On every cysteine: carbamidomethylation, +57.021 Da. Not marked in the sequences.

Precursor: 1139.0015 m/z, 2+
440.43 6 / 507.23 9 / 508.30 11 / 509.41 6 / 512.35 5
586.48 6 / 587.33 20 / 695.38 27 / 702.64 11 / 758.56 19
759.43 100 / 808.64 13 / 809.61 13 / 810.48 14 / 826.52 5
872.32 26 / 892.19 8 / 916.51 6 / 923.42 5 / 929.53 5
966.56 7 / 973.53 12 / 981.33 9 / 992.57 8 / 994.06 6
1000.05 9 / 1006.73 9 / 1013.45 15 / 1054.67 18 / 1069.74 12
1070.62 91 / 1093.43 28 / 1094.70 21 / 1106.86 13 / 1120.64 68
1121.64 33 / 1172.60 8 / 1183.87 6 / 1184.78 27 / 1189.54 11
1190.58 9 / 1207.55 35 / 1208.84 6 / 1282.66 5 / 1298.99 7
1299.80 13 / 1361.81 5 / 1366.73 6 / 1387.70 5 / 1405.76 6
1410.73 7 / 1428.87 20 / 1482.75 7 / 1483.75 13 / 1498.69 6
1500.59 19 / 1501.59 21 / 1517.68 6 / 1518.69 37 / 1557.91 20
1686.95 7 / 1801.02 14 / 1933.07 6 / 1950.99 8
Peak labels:
* 440.43 = y(4)
* 587.33 = y(5)
* 702.64 = y(6) or b(6)-H2O
* 759.43 = y(7)
* 872.32 = y(8)
* 892.19 = y(16)-H2O^2
* 973.53 = y(9)
* 1070.62 = y(10)
* 1093.43 = b(9)
* 1094.70 = y(19)-H2O^2
* 1184.78 = y(11)
* 1189.54 = b(10)-H2O
* 1207.55 = b(10)
* 1282.66 = y(12)-NH3
* 1299.80 = y(12)
* 1387.70 = b(12)-H2O
* 1405.76 = b(12)
* 1410.73 = y(13)-H2O
* 1428.87 = y(13)
* 1500.59 = b(13)-H2O
* 1501.59 = b(13)-NH3
* 1518.69 = b(13)
* 1557.91 = y(14)
* 1686.95 = y(15)
* 1801.02 = y(16)
* 1933.07 = b(17)-H2O
* 1950.99 = b(17)
ID: AYLENEEEDNPTIGDM(ox)IGDK(+8) (99%)
Calculated monoisotopic mass: 2275.9882 Da; Bond coverage: 13 of 19; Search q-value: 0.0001; Source protein: Small ribosomal subunit protein bS1 (rpsA, Q99U14); Location: 366-385; Taxon: Staphylococcus aureus; Stretches of unproven order: A1-E4, G14-D15, G18-K20

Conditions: The sample is from Staphylococcus aureus subsp. aureus str. Newman. The sample: strain: Newman; material: cells; medium: chemically defined medium without methionine; treatment: methionine addition after methionine deprivation; dose: 10 mM methionine. Proteins were proteolysed with trypsin. MS2 resolution: low (0.5 m/z tolerance).